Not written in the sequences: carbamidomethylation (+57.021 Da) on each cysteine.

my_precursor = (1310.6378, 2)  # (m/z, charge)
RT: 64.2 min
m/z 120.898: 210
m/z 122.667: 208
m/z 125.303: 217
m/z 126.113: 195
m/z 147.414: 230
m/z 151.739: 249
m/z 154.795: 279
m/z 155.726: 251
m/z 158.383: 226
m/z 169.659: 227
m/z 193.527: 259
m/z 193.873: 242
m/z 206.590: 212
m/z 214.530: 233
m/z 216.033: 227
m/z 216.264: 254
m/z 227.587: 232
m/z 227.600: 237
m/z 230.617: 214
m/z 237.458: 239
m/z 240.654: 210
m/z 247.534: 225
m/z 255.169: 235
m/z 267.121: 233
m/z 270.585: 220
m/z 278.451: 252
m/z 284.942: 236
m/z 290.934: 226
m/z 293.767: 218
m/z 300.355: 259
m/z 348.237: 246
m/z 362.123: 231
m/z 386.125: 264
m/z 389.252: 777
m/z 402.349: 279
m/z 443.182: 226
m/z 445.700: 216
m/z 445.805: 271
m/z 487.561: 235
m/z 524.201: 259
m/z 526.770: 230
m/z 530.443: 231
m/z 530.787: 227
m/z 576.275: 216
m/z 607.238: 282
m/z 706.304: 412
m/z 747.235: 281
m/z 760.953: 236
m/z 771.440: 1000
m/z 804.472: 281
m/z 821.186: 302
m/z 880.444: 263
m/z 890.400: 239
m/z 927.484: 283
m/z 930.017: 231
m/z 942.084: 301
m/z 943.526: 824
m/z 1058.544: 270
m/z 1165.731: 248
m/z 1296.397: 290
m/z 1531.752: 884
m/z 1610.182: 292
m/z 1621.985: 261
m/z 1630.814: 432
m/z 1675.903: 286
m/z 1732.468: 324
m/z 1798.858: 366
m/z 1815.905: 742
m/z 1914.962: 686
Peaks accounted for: y3+ +LTR (389.252), y7+ (771.440), y9+ +AT (943.526), y10+ +D (1058.544), y14+ (1531.752), y15+ +V (1630.814), y17+ +GQ (1815.905), y18+ +V (1914.962), b5+ (607.238), b6+ +V (706.304), y17-NH3+ (1798.858)
Shortlist:
  EFSN[Deamidated]QVVGQVNVEMDATPGIDLTR - 50%
  EFSNQ[Deamidated]VVGQVNVEMDATPGIDLTR - 40%
Same sequence; the site is what is uncertain.
Taxon: Homo sapiens

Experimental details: The analysed material came from Homo sapiens. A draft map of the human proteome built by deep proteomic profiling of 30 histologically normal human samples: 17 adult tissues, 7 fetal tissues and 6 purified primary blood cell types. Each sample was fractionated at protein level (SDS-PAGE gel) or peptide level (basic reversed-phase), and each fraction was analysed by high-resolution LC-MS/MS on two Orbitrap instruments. Experimental condition: clinical group: histologically normal; time: adult; material: esophagus; extract: basic reversed-phase peptide fractionation; method: basic reversed-phase fractionation, LTQ Orbitrap Elite; fraction: 08. Digestion was done with trypsin. Tandem mass spectra were obtained by HCD.